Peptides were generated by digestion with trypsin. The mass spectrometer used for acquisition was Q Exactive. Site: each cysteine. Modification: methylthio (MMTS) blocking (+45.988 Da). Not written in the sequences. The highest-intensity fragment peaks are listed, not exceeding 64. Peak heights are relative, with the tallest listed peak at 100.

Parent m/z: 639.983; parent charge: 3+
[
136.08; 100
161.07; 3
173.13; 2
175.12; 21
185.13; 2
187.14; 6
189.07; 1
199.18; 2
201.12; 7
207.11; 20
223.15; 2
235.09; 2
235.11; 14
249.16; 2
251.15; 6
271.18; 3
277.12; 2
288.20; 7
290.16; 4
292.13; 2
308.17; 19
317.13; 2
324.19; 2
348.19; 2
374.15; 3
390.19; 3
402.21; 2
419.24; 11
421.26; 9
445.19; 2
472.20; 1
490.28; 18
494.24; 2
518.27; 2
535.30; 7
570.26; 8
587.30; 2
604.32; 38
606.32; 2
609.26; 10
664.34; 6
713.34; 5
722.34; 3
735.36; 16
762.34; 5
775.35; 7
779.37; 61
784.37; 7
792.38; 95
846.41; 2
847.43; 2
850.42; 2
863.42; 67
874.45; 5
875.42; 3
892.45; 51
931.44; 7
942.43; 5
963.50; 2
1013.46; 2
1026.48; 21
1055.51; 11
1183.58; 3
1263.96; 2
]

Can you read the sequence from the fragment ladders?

The precursor has m/z 639.983 and charge 3+, which gives a neutral mass of 1916.927 Da.

Start at 19.018 (water plus a proton) and follow the y series from the C-terminus:
y1 175.12: +156.10 = R
y2 288.20: +113.08 = L/I
y3 419.24: +131.04 = M
y4 490.28: +71.04 = A
y5 604.32: +114.04 = N
y6 735.36: +131.04 = M
y7 792.38: +57.02 = G
y8 863.42: +71.04 = A
y9 1026.48: +163.06 = Y
Delta mass, final y ion to intact peptide (MH+): 891.45 = an open gap

b ions, from the N-terminus, starting at a proton (1.007):
b? 308.17: +307.16 = an open gap
b? 421.26: +113.09 = L/I
b? 535.30: +114.04 = N
b? 664.34: +129.04 = E
b? 779.37: +115.03 = D
b? 892.45: +113.08 = L/I
b? 1055.51: +163.06 = Y
b? 1183.58: +128.07 = a gap that fits Q, or A + G (order open)

That gives (307.16 Da)LNEDLYAGMNAMLR; these steps do not settle the rest. L is written for L/I.

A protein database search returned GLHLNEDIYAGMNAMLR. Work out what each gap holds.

307.16 Da is GLH, whose residues add up to 307.164.
The peptide's calculated mass is 1916.924 Da.

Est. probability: 0.99
Peak labels:
imm(Y) 136.08
int(GM-CO) 161.07
y1 175.12
int(GM) 189.07
int(YA-CO) 207.11
int(LH-CO) 223.15
int(YA) 235.11
int(LH) 251.15
y2-NH3 271.18
y2 288.20
b3-H2O 290.16
int(YAG) 292.13
b3 308.17
int(MNA) 317.13
int(IYA) 348.19
int(AGMN) 374.15
b7(2+) 390.19
y3-NH3 402.21
y3 419.24
b4 421.26
int(LNED) 472.20
y4 490.28
int(HLNE) 494.24
b5-NH3 518.27
b5 535.30
y5-NH3 587.30
y5 604.32
b6 664.34
y6 735.36
b7-NH3 762.34
y7-NH3 775.35
b7 779.37
y7 792.38
y8 863.42
b8-H2O 874.45
b8-NH3 875.42
b8 892.45
y9 1026.48
b9 1055.51
b11 1183.58